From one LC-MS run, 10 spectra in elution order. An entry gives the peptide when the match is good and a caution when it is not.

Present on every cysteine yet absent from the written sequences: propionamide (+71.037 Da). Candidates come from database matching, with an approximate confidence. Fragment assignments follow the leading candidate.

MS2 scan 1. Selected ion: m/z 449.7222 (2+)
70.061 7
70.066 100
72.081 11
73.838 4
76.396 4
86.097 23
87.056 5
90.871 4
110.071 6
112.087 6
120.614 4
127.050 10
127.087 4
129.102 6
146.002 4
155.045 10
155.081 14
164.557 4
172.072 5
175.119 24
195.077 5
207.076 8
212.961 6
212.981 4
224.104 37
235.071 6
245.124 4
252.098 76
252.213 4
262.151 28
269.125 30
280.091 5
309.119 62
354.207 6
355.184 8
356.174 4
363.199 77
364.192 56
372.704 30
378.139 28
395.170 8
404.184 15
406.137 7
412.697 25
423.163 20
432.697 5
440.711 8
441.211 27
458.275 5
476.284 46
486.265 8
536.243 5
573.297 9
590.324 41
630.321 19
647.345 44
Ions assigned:
ion	m/z
y1	175.12
y2	262.15
y3	363.20
y4	476.28
y5	590.32
y6	647.35
y7²⁺	372.70
b2	155.05
b3	252.10
b4	309.12
b5	423.16
b6	536.24
y2-NH3	245.12
y4-H2O	458.28
y5-NH3	573.30
y6-NH3	630.32
y7-NH3²⁺	364.19
y8-NH3²⁺	412.70
b3-NH3	235.07
b5-NH3	406.14
a2	127.05
a3	224.10
a5	395.17
parent-H2O²⁺	440.71
parent-NH3²⁺	441.21
int. PG-CO	127.09
int. PG	155.08
int. GN	172.07
int. N(-17.03)P	195.08
int. PGN	269.13
immonium P	70.07
immonium L/I	86.10
immonium N	87.06
immonium R-NH3	112.09
Proposed sequence: GN(-17.03)PGNITSR
Confidence: 55%
Also possible: GNPGN(-17.03)ITSR (confidence 10%); something unlisted (confidence 35%)

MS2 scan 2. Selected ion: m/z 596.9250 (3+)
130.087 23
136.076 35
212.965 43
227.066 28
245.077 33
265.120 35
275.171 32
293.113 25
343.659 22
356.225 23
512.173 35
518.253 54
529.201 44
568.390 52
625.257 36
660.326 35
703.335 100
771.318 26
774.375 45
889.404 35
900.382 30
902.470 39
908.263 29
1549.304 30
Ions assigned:
ion	m/z
y2	275.17
y4	518.25
y6	703.34
y7	774.38
y8	889.40
b5	529.20
b7	771.32
b8	900.38
y1-NH3	130.09
y6-NH3²⁺	343.66
b5-NH3	512.17
b6-NH3	625.26
int. ED-H2O	227.07
int. ED	245.08
Proposed sequence: NN(+0.98)GQNLEEDAGQNEQK
Confidence: 65%
Also possible: N(+0.98)NGQNLEEDAGQNEQK (confidence 10%); NNGQN(+0.98)LEEDAGQNEQK (confidence 5%); something unlisted (confidence 20%)
Organism: Bos taurus

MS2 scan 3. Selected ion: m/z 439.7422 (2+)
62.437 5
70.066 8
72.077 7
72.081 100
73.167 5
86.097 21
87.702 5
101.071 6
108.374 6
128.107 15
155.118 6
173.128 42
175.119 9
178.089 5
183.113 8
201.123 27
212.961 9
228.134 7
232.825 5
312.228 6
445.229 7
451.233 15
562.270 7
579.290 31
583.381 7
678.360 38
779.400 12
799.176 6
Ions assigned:
ion	m/z
y1	175.12
y3	451.23
y4	579.29
y5	678.36
y6	779.40
b2	201.12
y4-NH3	562.27
b2-H2O	183.11
a2	173.13
int. VQ	228.13
immonium V	72.08
immonium L/I	86.10
immonium Q	101.07
Proposed sequence: VTVQLM(+31.99)R
Confidence: 90%
Organism: Bos taurus

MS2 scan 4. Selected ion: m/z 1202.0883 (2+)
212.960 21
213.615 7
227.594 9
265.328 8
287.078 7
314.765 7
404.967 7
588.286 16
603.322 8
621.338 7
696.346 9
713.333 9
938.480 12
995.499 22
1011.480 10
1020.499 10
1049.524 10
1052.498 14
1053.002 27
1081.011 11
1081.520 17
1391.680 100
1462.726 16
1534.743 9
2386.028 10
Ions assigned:
ion	m/z
y8	588.29
y12	938.48
y13	995.50
y19	1391.68
y19²⁺	696.35
y20	1462.73
y27²⁺	1052.50
y28²⁺	1081.01
b8	621.34
b12	1011.48
y14-NH3	1049.52
y27-CH4SO²⁺	1020.50
b8-H2O	603.32
y27²⁺ isotope	1053.00
y28²⁺ isotope	1081.52
Proposed sequence: GALGPGPATM(+15.99)AAPGGGGAGPPGVGGGGAGGR with an M+1 precursor
Confidence: 85%
Also possible: something unlisted (confidence 15%)
Organism: Bos taurus

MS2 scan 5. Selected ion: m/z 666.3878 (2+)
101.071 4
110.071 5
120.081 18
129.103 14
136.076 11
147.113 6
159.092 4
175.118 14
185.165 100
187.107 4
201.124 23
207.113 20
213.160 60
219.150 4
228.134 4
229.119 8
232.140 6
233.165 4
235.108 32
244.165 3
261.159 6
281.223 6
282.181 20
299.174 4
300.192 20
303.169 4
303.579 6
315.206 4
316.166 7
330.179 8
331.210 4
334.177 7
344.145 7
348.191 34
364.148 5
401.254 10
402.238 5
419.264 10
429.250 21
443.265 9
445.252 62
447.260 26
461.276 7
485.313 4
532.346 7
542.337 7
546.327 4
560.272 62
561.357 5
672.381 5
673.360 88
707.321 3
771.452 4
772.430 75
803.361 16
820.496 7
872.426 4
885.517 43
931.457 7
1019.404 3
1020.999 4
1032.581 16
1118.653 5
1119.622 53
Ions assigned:
ion	m/z
y1	175.12
y2	232.14
y3	331.21
y4	445.25
y5	560.27
y6	673.36
y7	772.43
y8	885.52
y8²⁺	443.27
y9	1032.58
y10	1119.62
b2	213.16
b3	300.19
b4	447.26
b3-H2O	282.18
b4-H2O	429.25
b5-H2O	542.34
a2	185.17
a4	419.26
int. VS	187.11
int. IN(+0.98)-CO	201.12
int. SF-CO	207.11
int. IN(+0.98)	229.12
int. FL-CO	233.17
int. SF	235.11
int. FL	261.16
int. VSF-H2O	316.17
int. SFL-H2O	330.18
int. VSF	334.18
int. SFL	348.19
immonium F	120.08
Proposed sequence: LVSFLVIN(+0.98)NVGR
Confidence: 98%
Organism: Bos taurus

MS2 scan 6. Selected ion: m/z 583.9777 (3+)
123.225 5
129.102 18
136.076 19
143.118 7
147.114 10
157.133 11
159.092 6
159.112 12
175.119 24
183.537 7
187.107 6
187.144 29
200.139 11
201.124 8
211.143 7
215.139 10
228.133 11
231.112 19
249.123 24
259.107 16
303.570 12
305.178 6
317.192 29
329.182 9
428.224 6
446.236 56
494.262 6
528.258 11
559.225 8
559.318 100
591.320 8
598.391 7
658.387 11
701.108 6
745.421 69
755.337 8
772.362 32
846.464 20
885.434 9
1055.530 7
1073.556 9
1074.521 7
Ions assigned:
ion	m/z
y1	175.12
y3	317.19
y4	446.24
y5	559.32
y6	658.39
y7	745.42
y8	846.46
y4-H2O	428.22
b2-H2O	259.11
b7-H2O	772.36
a2	249.12
int. SV-CO	159.11
int. SV	187.11
int. LT-CO	187.14
int. NL-CO	200.14
int. LT	215.14
int. NL	228.13
int. NLT	329.18
Proposed sequence: EFGDKVNLTSVLEAAR with an M+1 precursor
Confidence: 90%
Organism: Bos taurus

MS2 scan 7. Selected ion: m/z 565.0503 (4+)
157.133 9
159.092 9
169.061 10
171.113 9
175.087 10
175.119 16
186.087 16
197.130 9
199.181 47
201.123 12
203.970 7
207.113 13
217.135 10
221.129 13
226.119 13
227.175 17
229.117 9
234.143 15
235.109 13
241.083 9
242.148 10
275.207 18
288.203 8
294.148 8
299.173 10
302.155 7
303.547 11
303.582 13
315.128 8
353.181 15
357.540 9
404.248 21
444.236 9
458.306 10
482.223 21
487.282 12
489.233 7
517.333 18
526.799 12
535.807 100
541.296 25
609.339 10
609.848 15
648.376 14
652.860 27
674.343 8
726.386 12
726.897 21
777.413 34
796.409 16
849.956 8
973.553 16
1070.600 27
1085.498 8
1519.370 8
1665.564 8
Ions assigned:
ion	m/z
y2	275.21
y8	973.55
y8²⁺	487.28
y9	1070.60
y9²⁺	535.81
y9³⁺	357.54
y10²⁺	609.34
y11²⁺	652.86
y12²⁺	726.39
b2	227.18
b5	541.30
y9-H2O²⁺	526.80
a2	199.18
int. GQE	315.13
Proposed sequence: LLGQEYTFSFPPHHDVIKK with an M+1 precursor
Confidence: 90%
Organism: Bos taurus

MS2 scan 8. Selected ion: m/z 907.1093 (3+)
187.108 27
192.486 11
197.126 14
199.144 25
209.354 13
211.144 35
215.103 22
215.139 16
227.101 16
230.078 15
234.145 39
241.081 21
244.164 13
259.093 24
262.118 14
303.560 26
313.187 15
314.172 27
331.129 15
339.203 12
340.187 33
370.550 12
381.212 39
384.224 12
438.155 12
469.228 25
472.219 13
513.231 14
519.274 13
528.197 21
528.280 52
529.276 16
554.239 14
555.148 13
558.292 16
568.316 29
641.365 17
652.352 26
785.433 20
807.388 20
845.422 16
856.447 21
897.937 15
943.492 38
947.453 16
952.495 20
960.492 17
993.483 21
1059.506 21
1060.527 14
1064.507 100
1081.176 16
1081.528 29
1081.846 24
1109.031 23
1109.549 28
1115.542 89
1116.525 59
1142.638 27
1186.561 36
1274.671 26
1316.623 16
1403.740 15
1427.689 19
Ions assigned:
ion	m/z
y2	234.15
y3	381.21
y4	528.28
y5	641.37
y7	856.45
y8	943.49
y10	1115.54
y11	1186.56
y19²⁺	1081.53
b2	230.08
b7	807.39
b8	993.48
b9	1064.51
b11	1274.67
y17-H2O²⁺	947.45
int. PIE	340.19
int. PIEE	469.23
Proposed sequence: DNDVLLHWAPIEEAGDSSQIFFSK with an M+1 precursor
Confidence: 99%
Organism: Bos taurus

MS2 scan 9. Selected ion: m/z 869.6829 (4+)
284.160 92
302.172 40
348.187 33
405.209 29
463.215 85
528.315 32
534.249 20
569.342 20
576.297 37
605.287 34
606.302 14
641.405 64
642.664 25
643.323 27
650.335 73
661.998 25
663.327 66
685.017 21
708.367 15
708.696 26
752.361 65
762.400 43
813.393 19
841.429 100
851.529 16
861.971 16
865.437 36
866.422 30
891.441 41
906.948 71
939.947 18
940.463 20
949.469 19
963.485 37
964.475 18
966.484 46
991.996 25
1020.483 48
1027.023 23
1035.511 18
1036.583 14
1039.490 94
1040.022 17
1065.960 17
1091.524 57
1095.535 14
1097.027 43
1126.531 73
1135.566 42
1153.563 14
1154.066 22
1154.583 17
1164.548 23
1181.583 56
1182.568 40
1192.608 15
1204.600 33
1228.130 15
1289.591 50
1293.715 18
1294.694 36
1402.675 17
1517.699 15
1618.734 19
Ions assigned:
ion	m/z
y4	348.19
y5	463.22
y6	576.30
y7	663.33
y8	762.40
y9	891.44
y10	1020.48
y11	1091.52
y12	1204.60
b16²⁺	841.43
b17²⁺	906.95
b18²⁺	963.49
b18³⁺	642.66
b19²⁺	992.00
b20²⁺	1035.51
b22²⁺	1135.57
Proposed sequence: TIGTKPVAHVDQFTADMLGSAELAEEVSLN(+0.98)GSGK with an M+2 precursor
Confidence: 80%
Also possible: something unlisted (confidence 20%)

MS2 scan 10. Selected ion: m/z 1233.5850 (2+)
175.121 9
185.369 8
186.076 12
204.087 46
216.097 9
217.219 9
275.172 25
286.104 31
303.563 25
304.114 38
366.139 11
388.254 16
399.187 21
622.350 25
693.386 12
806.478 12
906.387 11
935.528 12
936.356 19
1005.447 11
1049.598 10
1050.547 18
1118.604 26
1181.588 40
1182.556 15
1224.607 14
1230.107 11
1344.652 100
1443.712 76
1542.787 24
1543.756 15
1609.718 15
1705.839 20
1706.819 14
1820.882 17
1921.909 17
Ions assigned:
ion	m/z
y3	275.17
y4	388.25
y6	622.35
y7	693.39
y8	806.48
y9	935.53
y10	1050.55
y11	1181.59
y12	1344.65
y13	1443.71
y14	1542.79
y15	1705.84
y16	1820.88
y17	1921.91
b3	304.11
b3-H2O	286.10
b4-H2O	399.19
b8-H2O	906.39
b9-H2O	1005.45
Proposed sequence: SDTIQTDYVVYMDELASFIGAK
Confidence: 99%
Organism: Bos taurus

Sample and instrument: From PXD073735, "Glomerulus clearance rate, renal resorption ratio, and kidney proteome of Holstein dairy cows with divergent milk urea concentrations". The sample under study is from Bos taurus. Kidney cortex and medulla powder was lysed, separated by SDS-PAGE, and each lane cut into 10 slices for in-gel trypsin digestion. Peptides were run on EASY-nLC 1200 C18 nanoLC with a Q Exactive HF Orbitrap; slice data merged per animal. Sample details: strain: German Holstein; material: kidney cortex and medulla; medium: total mixed ration, 15% crude protein. Digestion enzyme: trypsin. The data come from Q Exactive HF.